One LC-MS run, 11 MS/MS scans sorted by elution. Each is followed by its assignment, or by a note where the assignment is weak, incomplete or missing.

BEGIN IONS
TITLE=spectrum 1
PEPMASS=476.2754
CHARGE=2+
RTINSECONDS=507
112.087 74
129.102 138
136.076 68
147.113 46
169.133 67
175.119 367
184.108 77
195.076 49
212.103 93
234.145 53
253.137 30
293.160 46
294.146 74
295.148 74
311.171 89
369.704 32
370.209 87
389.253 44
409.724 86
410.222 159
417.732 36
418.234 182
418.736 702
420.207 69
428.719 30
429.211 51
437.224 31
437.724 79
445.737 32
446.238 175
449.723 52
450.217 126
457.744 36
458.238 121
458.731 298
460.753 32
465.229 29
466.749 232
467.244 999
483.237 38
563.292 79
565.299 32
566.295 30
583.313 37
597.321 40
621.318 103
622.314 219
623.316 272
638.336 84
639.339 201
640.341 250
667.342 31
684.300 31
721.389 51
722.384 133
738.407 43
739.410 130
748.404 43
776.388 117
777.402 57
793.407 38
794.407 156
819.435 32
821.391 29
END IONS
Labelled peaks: none made
Likeliest peptide: unknown

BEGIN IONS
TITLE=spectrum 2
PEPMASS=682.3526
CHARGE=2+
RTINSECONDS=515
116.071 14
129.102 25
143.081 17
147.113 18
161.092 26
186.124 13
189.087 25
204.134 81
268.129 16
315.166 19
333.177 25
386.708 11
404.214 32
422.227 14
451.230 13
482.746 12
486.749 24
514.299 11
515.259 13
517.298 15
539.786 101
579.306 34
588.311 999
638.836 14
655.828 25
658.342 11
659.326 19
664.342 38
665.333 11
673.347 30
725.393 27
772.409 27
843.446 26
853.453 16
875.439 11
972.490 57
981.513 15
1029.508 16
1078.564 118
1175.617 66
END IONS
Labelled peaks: y1-H2O 129.102, y1 147.113, y2-H2O 186.124, y2 204.134, b9(2+) 451.230, b10(2+) 486.749, precursor-H2O(2+) 673.347, b10 972.490
Likeliest peptide: MTSRLSGAPASTGK, probability 75% or another sequence or form, probability 25%

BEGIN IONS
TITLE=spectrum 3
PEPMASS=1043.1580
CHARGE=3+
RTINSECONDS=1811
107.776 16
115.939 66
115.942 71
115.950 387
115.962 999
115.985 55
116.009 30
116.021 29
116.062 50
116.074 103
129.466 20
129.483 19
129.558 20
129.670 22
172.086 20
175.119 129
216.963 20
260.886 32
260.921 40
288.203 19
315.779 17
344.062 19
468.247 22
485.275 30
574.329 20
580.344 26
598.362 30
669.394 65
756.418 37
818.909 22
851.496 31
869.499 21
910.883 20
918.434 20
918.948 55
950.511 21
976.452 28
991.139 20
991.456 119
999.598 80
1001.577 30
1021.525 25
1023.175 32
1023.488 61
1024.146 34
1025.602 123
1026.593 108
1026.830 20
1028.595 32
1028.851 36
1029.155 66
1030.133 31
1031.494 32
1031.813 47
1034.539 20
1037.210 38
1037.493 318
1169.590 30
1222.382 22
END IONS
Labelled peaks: none made
Likeliest peptide: none found

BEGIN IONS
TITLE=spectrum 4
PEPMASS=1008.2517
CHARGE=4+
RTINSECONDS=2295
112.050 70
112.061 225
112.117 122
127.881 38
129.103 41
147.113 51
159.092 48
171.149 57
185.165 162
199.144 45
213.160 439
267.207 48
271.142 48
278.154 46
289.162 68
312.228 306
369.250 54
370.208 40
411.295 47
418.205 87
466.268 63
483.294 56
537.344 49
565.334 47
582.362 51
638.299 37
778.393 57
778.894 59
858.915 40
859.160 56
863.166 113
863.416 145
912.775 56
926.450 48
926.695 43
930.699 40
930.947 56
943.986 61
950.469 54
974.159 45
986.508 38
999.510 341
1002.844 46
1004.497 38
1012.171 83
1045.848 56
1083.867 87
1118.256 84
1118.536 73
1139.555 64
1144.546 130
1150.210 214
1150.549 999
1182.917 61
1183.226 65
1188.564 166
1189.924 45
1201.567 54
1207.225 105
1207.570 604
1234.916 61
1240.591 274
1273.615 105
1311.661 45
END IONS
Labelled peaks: none made
Likeliest peptide: no confident match

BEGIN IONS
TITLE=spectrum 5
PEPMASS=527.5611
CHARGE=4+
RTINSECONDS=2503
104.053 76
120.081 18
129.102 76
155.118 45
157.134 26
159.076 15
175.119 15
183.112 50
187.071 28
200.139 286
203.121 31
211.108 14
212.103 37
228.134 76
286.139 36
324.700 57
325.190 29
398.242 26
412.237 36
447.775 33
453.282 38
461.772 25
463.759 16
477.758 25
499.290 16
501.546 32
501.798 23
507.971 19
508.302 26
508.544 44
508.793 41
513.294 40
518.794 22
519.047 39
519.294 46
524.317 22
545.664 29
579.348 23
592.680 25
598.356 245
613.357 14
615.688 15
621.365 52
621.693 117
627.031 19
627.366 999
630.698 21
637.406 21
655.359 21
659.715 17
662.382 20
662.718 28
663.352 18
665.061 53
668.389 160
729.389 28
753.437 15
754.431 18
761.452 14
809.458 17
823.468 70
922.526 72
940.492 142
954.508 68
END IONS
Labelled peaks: Imm-F 120.081, int GT 159.076, y1 175.119, int EG 187.071, a2 200.139, b2-NH3 211.108, b2 228.134, y5(2+) 324.700, y12(3+) 507.971, y12(3+) isotope 508.302, y13(3+) 545.664, y14(3+) 579.348, y15(3+) 598.356, y16(3+) 627.366, y17(3+) 665.061, y12(2+) 761.452
Likeliest peptide: NLSGTILKRFLSEGFRLR, probability 85% or another sequence or form, probability 15%
Modifications: none
Elemental formula: C95H159N29O25
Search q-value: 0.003
Protein: nucleoside-diphosphate kinase (Amuc_1580, B2ULL3)
Taxon: Akkermansia muciniphila

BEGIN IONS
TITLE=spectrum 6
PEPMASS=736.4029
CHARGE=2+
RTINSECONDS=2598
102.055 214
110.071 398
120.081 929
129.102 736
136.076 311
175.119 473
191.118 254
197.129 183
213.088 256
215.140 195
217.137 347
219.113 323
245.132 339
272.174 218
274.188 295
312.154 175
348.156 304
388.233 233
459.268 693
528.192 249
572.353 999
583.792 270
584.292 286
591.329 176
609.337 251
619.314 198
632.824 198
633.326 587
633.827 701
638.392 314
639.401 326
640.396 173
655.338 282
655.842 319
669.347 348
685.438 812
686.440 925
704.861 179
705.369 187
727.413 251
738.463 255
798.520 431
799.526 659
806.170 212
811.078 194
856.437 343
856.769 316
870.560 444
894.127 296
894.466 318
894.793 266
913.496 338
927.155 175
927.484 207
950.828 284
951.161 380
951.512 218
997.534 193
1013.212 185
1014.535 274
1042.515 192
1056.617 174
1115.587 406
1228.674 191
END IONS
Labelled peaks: none made
Likeliest peptide: unknown
Part of the spectrum fits: VPDVKVVPDAEDAALLLANVR (3+), giving y1 175.119, b2 197.129, y2 274.188, b3 312.154, y3 388.233, y4 459.268, y5 572.353, y6 685.438, y7 798.520

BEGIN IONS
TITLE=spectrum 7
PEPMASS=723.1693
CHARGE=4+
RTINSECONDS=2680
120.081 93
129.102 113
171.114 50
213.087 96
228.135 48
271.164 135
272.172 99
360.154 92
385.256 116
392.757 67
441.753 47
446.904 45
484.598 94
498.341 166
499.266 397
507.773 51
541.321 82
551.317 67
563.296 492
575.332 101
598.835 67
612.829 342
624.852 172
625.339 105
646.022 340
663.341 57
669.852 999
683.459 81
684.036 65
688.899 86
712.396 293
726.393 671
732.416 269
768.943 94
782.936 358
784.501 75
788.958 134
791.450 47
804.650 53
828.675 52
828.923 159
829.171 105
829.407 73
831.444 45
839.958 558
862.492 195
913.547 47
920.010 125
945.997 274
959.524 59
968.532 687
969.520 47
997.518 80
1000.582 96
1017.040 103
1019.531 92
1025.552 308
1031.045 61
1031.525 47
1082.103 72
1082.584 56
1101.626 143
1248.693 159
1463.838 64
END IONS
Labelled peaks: none made
Likeliest peptide: none found

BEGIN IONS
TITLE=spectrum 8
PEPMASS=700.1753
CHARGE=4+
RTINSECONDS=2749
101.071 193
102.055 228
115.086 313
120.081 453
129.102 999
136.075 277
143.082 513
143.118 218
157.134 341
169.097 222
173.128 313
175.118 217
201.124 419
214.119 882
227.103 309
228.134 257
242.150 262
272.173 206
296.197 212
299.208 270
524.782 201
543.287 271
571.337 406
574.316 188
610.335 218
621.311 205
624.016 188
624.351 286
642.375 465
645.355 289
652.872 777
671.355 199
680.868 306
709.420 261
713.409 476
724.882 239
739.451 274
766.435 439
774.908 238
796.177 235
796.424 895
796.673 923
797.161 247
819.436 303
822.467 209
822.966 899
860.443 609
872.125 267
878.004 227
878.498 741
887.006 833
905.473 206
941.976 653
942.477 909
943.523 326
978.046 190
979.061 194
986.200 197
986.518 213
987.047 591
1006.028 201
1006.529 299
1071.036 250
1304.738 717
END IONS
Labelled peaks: none made
Likeliest peptide: no reliable match

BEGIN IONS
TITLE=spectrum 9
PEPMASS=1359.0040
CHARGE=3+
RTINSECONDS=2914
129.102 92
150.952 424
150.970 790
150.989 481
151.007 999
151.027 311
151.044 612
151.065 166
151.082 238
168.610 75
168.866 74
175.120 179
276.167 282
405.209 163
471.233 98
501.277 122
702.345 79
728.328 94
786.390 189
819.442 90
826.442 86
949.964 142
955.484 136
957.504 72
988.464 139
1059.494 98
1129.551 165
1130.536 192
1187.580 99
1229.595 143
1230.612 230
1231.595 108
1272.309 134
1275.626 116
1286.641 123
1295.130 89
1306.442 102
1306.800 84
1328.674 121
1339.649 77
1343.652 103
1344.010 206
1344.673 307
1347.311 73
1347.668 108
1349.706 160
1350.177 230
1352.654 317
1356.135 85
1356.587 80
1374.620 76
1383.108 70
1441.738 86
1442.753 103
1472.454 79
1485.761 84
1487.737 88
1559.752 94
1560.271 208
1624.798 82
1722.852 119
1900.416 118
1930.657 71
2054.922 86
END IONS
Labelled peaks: y1 175.120, y2 276.167, y3 405.209, b4 471.233, y6-NH3 728.328, b7 826.442, b8 955.484, y8 957.504, y10 1187.580, y24(2+) 1343.652, y13 1485.761, b27(2+) 1559.752, b30(2+) 1722.852, b33(2+) 1900.416
Likeliest peptide: RQGELLEEYRDAFYNPYVAAGM[+15.9949]GQITEVINPEETR, probability 90%
Modifications: oxidation on M22
Elemental formula: C178H272N48O60S
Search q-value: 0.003
Protein: Methylmalonyl-CoA carboxyltransferase (CXU22_06830, A0A2N8HEH1)
Taxon: Akkermansia muciniphila

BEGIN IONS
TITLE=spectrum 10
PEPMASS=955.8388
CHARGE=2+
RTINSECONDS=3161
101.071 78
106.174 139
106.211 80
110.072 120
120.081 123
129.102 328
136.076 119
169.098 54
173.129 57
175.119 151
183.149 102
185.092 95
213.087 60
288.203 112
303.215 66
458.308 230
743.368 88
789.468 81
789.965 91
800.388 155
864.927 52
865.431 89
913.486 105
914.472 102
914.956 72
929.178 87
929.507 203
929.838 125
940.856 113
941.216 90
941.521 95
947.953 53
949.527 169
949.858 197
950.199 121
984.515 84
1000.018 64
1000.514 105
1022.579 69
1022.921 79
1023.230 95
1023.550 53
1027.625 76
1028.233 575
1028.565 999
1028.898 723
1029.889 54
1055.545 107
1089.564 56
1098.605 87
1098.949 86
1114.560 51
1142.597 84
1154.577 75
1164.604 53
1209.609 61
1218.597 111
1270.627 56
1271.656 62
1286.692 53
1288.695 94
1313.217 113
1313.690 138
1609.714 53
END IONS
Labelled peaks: none made
Likeliest peptide: no confident match

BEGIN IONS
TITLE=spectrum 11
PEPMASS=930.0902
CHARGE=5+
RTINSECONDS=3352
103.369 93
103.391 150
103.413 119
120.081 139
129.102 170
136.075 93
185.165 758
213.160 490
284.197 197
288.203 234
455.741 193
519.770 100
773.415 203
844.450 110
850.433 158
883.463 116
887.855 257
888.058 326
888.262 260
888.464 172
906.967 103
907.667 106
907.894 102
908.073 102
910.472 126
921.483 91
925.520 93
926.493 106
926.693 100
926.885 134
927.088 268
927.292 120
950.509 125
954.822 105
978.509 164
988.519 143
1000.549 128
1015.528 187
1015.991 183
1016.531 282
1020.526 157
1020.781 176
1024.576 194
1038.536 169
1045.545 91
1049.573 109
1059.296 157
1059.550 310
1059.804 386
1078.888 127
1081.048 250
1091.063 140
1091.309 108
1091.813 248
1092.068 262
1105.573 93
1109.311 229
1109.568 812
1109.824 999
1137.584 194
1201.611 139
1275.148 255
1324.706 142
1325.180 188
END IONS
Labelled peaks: none made
Likeliest peptide: not identified

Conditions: This sample is of Akkermansia muciniphila ATCC BAA-835 origin. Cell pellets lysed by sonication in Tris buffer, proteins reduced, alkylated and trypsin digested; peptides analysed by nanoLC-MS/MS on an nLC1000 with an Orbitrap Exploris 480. Sample conditions: strain: MucT (ATCC BAA-835); material: cells; medium: basal medium; treatment: vehicle control; time: 12 h. Proteins were cut into peptides with trypsin. Instrument used: Orbitrap Exploris 480. Fragmentation used: HCD.